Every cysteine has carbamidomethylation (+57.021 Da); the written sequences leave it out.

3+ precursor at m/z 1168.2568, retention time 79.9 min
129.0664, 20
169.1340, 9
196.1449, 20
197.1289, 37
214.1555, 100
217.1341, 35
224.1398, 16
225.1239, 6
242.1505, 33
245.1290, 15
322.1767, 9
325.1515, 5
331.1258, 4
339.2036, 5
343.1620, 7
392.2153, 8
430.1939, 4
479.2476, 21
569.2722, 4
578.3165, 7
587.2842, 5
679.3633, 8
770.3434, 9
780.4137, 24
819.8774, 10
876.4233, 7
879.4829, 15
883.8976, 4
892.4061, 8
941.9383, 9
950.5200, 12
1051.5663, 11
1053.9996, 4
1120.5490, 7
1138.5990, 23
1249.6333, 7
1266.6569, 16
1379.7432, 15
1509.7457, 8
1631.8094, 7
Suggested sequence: QIPFPSGTPLHANSM[Oxidation]VSENVIQSTAVTTVSSGTK isolated at M+1
Confidence in the match: medium
Other contenders: QIPFPSGTPLHAN[Deamidated]SM[Oxidation]VSENVIQSTAVTTVSSGTK - very low; QIPFPSGTPLHANSM[Oxidation]VSEN[Deamidated]VIQSTAVTTVSSGTK - very low
Source protein: Aminoacyl tRNA synthase complex-interacting multifunctional protein 1 (AIMP1, Q12904) | Protein positions: 77-110 | Taxon: Homo sapiens
Ions assigned for the leading candidate: {"a2": 214.16, "PF-CO internal": 217.13, "b2": 242.15, "y8": 780.41, "y12": 1138.60, "y5": 479.25, "b2-H2O": 224.14, "y13": 1266.66, "PF internal": 245.13, "y14": 1379.74, "y9": 879.48, "y10": 950.52, "y11": 1051.57, "b3-NH3": 322.18, "y7": 679.36, "y4": 392.22, "ENV internal": 343.16, "y6": 578.32, "y13-NH3": 1249.63, "b2-NH3": 225.12, "ENV-H2O internal": 325.15, "PFPSGT internal": 587.28, "b3": 339.20, "SEN internal": 331.13, "VSEN internal": 430.19}

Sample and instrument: Sample organism: Homo sapiens. The sample: strain: U2OS; material: cells; treatment: MG132 (proteasome inhibitor); dose: 10 µM; time: 4 h; medium: DMEM with 10% fetal bovine serum; extract: diGly (K-ε-GG) antibody enrichment; fraction: pool P1. Proteins were proteolysed with trypsin. MS2 spectra: HCD, acquired on Q Exactive.